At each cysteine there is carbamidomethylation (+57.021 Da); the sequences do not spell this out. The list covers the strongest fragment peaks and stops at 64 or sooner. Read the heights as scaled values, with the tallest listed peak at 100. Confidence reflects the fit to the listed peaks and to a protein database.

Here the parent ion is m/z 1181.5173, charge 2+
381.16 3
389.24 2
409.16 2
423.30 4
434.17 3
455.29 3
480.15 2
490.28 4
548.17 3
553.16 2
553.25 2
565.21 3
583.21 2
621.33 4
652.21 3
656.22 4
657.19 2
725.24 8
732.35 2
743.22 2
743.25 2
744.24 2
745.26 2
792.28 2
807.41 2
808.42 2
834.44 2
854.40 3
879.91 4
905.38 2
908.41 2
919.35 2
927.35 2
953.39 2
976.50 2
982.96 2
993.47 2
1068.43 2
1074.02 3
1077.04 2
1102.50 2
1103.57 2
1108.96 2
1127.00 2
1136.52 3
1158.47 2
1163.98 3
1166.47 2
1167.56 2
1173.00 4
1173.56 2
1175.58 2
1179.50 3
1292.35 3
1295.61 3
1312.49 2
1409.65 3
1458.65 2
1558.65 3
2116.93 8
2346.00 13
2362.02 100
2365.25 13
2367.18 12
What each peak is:
m/z 2362.02: prec
m/z 725.24: b6-H2O
m/z 2116.93: y17
m/z 656.22: b5
m/z 1173.00: prec-NH3 2+
m/z 490.28: y4
m/z 621.33: y5
m/z 381.16: a3
m/z 1295.61: y10
m/z 1409.65: y11
m/z 953.39: b8
m/z 1312.49: b11
m/z 993.47: y7
m/z 389.24: y3
m/z 409.16: b3
m/z 743.25: b6
m/z 807.41: y6
Candidate: MNYCSSPINNMGWWMTLEK
Certainty: almost certain, 99%
PTMs: only the fixed ones; Molecular formula: C103H152N26O30S4; Precursor error: +6.3 ppm; Share of listed intensity explained: 52%; Cleavages seen: 12 of 18; Protein's organism: Flavobacterium johnsoniae; Order not shown by the fragments: M1-N2, C4-S5, P7-I8, N10-M11, L17-K19

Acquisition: Source organism: Flavobacterium johnsoniae. Digested with trypsin. MS used: timsTOF Pro.